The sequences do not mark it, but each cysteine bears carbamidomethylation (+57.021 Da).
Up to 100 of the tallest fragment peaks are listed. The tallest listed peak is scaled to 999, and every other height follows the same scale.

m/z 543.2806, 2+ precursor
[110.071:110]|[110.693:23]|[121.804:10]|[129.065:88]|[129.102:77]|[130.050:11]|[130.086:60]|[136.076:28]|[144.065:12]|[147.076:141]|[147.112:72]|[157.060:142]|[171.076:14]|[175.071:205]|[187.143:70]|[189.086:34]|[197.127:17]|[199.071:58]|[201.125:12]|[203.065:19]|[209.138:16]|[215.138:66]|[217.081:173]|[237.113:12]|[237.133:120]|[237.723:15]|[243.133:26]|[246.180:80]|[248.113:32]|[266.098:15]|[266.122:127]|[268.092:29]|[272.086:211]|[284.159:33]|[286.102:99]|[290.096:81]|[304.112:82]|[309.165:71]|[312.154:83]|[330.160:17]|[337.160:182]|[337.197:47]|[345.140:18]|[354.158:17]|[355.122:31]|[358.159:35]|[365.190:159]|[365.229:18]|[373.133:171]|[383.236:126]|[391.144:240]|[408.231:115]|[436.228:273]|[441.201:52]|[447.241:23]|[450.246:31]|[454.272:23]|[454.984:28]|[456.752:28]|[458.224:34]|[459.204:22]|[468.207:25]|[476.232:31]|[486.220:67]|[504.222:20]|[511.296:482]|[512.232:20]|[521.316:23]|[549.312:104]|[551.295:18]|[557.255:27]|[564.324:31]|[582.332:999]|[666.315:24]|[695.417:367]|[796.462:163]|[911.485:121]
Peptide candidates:
- SSDTLAGAHVK	secure, 99%
Chemical formula: C45H76N14O17
Precursor mass error: -4.3 ppm
Matched intensity: 79%
Protein match: TBCC domain-containing protein 1 (TBCCD1, Q9NVR7)
Precursor neutral mass: 1084.547 Da
Residues whose order the peaks leave open: none
Annotated peaks: 110.071 [H immonium]; 129.065 [int AG]; 129.102 [y1-H2O]; 130.086 [y1-NH3]; 147.076 [a2]; 147.112 [y1]; 157.060 [b2-H2O]; 175.071 [b2]; 187.143 [int TL-CO]; 189.086 [int DT-CO]; 197.127 [int TL-H2O]; 199.071 [int DT-H2O]; 203.065 [int SD]; 209.138 [int HV-CO]; 215.138 [int TL]; 217.081 [int DT]; 237.133 [int HV]; 246.180 [y2]; 266.122 [int GAH]; 272.086 [b3-H2O]; 286.102 [int SDT-H2O]; 290.096 [b3]; 304.112 [int SDT]; 337.160 [int AGAH]; 365.190 [int GAHV]; 365.229 [y3-H2O]; 373.133 [b4-H2O]; 383.236 [y3]; 391.144 [b4]; 447.241 [y9-H2O 2+]; 454.272 [y4]; 476.232 [a5]; 486.220 [b5-H2O]; 504.222 [b5]; 511.296 [y5]; 557.255 [b6-H2O]; 582.332 [y6]; 695.417 [y7]; 796.462 [y8]; 911.485 [y9]

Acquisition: Species of origin: Homo sapiens. Proteolytic enzyme: trypsin. For these spectra the fragmentation method was HCD.